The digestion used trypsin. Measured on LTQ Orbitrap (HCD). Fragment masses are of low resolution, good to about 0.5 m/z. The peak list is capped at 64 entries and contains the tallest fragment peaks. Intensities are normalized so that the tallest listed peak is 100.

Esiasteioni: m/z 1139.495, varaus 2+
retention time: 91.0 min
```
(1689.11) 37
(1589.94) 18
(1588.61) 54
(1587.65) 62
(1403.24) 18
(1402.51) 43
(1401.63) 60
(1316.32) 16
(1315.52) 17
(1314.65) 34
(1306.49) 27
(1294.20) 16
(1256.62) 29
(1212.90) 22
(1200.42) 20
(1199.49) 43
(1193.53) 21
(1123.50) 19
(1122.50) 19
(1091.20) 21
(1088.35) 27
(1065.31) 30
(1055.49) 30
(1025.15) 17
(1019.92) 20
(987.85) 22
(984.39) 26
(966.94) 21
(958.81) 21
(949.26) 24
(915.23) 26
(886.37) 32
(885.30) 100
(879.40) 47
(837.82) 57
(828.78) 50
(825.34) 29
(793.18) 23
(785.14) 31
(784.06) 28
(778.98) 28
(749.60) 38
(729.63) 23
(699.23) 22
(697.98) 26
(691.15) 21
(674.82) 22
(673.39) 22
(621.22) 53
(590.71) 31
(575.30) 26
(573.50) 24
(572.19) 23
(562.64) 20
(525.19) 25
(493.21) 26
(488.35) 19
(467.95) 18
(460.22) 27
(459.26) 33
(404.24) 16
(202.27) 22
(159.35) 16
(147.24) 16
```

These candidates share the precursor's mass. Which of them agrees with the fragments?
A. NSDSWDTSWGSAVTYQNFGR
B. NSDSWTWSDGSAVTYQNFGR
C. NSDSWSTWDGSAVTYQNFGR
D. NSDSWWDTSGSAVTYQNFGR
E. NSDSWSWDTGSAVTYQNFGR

B: NSDSWTWSDGSAVTYQNFGR.

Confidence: 0.99
Explained peaks: 885.30 is y7; 1587.65 is y14; 1401.63 is y13; 1588.61 is y14 isotope; 621.22 is y5; 1199.49 is y11; 1402.51 is y13 isotope; 1314.65 is y12; 886.37 is y7 isotope; 1055.49 is y9; 984.39 is y8; 493.21 is y4; 572.19 is b5-18; 673.39 is b6-18; 202.27 is b2; 691.15 is b6; 1200.42 is y11 isotope; 1315.52 is y12 isotope; 404.24 is b4